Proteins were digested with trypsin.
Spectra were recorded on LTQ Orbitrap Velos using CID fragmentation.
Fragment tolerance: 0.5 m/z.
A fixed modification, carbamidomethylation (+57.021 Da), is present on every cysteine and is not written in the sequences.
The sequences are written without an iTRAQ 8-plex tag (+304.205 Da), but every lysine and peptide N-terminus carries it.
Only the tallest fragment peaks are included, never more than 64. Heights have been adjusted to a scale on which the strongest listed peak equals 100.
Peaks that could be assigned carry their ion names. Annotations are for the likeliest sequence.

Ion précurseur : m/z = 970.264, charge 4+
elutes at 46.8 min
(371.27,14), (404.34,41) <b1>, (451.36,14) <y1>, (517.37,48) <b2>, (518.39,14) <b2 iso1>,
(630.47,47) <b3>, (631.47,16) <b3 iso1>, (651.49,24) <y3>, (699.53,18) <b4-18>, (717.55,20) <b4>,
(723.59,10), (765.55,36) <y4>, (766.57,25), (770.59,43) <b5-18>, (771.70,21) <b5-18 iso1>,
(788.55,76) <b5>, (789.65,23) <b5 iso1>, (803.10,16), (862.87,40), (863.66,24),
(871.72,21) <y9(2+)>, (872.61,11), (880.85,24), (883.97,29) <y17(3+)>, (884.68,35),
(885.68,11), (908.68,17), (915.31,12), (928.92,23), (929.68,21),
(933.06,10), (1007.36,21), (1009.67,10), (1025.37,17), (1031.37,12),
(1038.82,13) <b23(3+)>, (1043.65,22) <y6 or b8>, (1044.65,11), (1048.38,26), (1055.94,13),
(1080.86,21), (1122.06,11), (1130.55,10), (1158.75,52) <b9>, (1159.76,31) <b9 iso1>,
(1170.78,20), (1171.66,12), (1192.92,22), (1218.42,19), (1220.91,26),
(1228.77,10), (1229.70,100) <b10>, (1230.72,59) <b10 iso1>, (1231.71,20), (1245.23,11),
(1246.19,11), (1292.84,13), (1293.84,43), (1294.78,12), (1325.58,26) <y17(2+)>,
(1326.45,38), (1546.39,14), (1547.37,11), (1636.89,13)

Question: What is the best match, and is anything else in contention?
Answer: VIISAPSADAPM(ox)FVM(ox)GVNHEKYDNSLK (almost certain, 98%)

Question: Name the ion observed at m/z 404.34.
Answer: The ion b1 accounts for m/z 404.34: the first residue (V), charge 1+.

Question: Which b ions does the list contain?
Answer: b1, b2, b3, b4, b5, b9, b10 and b23.

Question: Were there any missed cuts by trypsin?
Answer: missed=1; after K21.